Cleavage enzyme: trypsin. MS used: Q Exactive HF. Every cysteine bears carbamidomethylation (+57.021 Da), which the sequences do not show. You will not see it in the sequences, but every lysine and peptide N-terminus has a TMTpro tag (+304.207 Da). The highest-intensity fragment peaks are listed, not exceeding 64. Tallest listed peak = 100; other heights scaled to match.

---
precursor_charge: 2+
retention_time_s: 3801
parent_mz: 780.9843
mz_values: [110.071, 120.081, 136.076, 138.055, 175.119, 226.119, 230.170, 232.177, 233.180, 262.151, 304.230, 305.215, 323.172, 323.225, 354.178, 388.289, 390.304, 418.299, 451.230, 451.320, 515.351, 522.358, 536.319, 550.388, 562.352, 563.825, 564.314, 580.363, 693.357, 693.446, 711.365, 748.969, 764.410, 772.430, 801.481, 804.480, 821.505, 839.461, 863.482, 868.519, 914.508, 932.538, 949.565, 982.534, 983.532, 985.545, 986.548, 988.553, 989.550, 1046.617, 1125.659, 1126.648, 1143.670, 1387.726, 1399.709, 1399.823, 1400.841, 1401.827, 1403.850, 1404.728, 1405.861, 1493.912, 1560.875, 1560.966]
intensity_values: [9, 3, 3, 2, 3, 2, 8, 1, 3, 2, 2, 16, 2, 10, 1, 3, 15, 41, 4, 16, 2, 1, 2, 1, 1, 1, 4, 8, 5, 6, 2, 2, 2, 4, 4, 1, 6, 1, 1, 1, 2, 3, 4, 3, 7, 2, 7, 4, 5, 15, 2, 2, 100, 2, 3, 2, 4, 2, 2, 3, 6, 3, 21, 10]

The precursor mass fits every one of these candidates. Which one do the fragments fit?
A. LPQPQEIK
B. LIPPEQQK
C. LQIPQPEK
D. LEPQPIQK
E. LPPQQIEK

E. Matching the b and y ions to the spectrum gives 8 for A, 3 for B, 4 for C, 3 for D and 10 for E.

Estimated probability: 0.99
Peak assignments: y1 at 451.320; y2 at 580.363; y3 at 693.446; y4 at 821.505; y5 at 949.565; y6 at 1046.617; y7 at 1143.670; b1 at 418.299; b2 at 515.351; b5 at 868.519; y2-H2O at 562.352; y4-NH3 at 804.480; y5-NH3 at 932.538; y7-H2O at 1125.659; y7-NH3 at 1126.648; y7-NH3++ at 563.825; a1 at 390.304; parent at 1560.966; internal PQ at 226.119; internal PPQ at 323.172; internal PQQ at 354.178; internal PPQQ at 451.230; internal PPQQI at 564.314; internal PPQQIE at 693.357; cleaved tag at 305.215